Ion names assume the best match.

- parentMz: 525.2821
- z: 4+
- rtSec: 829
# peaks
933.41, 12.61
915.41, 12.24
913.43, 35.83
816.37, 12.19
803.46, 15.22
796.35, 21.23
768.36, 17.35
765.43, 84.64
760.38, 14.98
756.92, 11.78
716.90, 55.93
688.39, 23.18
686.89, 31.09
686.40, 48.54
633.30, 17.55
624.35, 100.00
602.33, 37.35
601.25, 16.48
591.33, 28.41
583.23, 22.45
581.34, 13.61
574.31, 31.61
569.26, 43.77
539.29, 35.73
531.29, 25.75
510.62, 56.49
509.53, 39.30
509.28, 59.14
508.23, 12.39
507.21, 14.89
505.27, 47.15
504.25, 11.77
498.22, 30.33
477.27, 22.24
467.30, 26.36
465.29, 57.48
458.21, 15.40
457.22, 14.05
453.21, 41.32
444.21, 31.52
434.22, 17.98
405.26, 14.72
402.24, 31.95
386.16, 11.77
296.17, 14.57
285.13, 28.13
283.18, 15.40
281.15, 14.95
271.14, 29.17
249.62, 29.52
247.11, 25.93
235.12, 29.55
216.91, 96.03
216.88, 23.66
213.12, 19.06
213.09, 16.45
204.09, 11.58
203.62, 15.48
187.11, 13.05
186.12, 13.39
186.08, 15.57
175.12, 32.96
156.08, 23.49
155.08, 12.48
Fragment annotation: 175.12 (y1 +R), 591.33 (y4 +PYR), 296.17 (y4++), 539.29 (y9++), 624.35 (y11++ +GI), 688.39 (y12++ +K), 716.90 (y13++ +G), 765.43 (y14++ +P), 510.62 (y14+++), 498.22 (b4), 249.62 (b4++), 569.26 (b5 +A), 285.13 (b5++), 574.31 (y4-NH3), 756.92 (y14-NH3++), 434.22 (b4-CH4SO), 505.27 (b5-CH4SO), 509.28 (p-CH4SO++++), 283.18 (PGK internal), 509.53 (p-CH4SO++++ iso1)
Candidate peptides:
1. GRM[Oxidation]HAPGKGISQSALPYRR [90%]
Monoisotopic mass: 2097.1014 Da | Cleavages seen: 8 of 18 | From protein: Small ribosomal subunit protein uS15 (HERILL_LOCUS16036, A0A7R8V7W8) | Protein's organism: Hermetia illucens | Observed mass: 2097.099 Da | Order taken from the database: G1-H4, G9-I10, S11-L15, P16-R18

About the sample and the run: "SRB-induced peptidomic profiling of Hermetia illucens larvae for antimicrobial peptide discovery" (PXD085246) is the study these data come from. Material from Hermetia illucens was analysed. Recorded for this sample: material: whole larvae; time: fifth-instar larvae, 24 h after challenge; treatment: untreated control; extract: 8 M urea lysate, ultrafiltration filtrate (peptides). No enzymatic digestion preceded the measurement of these peptides. Acquired on Q Exactive HF-X with HCD.